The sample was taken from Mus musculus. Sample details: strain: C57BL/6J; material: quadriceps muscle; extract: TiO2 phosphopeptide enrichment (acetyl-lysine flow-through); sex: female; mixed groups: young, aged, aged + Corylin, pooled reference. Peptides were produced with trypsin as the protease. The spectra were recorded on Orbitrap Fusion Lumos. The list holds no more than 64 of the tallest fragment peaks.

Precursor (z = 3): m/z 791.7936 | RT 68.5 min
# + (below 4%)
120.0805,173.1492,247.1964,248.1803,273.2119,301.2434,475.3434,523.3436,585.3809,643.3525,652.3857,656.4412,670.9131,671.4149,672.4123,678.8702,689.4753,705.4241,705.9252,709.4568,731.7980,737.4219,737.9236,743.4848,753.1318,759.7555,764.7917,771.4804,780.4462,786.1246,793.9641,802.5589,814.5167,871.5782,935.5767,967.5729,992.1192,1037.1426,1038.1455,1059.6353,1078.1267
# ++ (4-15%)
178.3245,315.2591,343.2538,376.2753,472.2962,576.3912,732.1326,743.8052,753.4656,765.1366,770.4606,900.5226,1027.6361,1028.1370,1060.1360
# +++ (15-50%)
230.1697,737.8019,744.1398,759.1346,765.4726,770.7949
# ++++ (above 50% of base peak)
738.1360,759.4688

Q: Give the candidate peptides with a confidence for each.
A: (+229.16)-IELSVEM(+15.99)K(+229.16)S(+79.97)LLTVK(+229.16) (0.99)

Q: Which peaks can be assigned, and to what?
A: 230.1697 intact tag, 759.1346 precursor-H3PO4+++, 376.2753 y1, 753.4656 b5-H2O, 770.4606 precursor-CH4SO+++, 576.3912 y3, 472.2962 b2, 343.2538 b1, 315.2591 a1, 900.5226 b6, 802.5589 y5, 672.4123 b4, 475.3434 y2, 689.4753 y4, 786.1246 precursor-NH3+++, 743.4848 a5, 585.3809 b3, 771.4804 b5, 737.9236 y8++ 13C, 871.5782 y6-H3PO4, 793.9641 b10-H3PO4++, 737.4219 y8++

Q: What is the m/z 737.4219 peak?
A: Ion y8++ is the peak at m/z 737.4219: the last 8 residues (MKSLLTVK), charge 2+.

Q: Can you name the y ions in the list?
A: y1, y2, y3, y4, y5 and y8.